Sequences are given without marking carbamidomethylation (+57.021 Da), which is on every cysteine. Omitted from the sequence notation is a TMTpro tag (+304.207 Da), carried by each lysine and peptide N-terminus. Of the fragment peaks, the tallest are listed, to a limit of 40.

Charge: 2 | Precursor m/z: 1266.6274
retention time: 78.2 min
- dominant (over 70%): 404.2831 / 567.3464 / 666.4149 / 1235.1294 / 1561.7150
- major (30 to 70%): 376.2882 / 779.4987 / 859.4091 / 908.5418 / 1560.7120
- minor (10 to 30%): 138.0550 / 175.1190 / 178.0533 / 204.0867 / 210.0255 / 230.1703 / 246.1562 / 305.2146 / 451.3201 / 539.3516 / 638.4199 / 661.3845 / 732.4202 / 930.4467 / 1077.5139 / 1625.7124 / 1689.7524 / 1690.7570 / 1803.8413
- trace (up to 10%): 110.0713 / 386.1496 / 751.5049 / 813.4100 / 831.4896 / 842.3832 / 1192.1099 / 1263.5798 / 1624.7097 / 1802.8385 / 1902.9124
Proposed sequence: VYVIEPSSM(+15.99)EFAPCQVEAR, probability 0.99
Mods: oxidation on M9
Calculated monoisotopic mass: 2531.2361 Da
Precursor mass error: +1.6 ppm
Matched intensity: 72%
Bonds covered: 10 of 18
From protein: Nuclear pore membrane glycoprotein 210 (Nup210, Q9QY81)
Precursor neutral mass: 2531.240 Da
Assigned peaks: 175.1190 is y1, 246.1562 is y2, 305.2146 is whole tag, 376.2882 is a1, 386.1496 is PCQ internal, 404.2831 is b1, 539.3516 is a2, 567.3464 is b2, 638.4199 is a3, 666.4149 is b3, 751.5049 is a4, 779.4987 is b4, 842.3832 is y7-NH3, 859.4091 is y7, 908.5418 is b5, 930.4467 is y8, 1077.5139 is y9, 1560.7120 is y14-CH4SO, 1561.7150 is y14-CH4SO M+1, 1624.7097 is y14, 1689.7524 is y15-CH4SO, 1690.7570 is y15-CH4SO M+1, 1802.8385 is y16-CH4SO

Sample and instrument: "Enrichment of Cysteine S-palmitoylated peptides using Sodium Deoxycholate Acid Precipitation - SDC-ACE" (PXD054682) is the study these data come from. Organisms in this study: Acyrthosiphon pisum and Mus musculus. Recorded for this sample: material: tissue membrane protein fraction (pooled TMT mix of six tissues); tmt channels: kidney, heart, brain, liver, brown adipose tissue, white adipose tissue (2 replicates each), tissue mixture; extract: SDC-ACE enriched de-palmitoylated peptides; method: TMTpro labelling, high pH RP fractionation, Orbitrap Exploris 480, HCD; fraction: high pH fraction 04. The sample was digested using trypsin. How were the ions fragmented? By HCD.